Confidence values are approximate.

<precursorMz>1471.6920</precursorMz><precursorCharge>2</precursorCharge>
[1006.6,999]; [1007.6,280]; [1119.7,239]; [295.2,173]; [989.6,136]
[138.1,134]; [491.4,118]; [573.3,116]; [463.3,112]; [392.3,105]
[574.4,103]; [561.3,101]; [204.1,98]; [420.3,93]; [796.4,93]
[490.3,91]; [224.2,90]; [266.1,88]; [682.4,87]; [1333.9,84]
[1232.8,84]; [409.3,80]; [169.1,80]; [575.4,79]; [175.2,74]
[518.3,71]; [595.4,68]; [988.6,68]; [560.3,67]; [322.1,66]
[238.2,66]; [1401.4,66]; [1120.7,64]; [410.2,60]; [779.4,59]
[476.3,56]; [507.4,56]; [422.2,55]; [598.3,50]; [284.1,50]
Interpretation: not identified

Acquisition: Origin (species): Mus musculus. The mass spectrometer used for acquisition was Orbitrap Fusion Lumos. The fragment scans are low resolution (about ±0.5 m/z).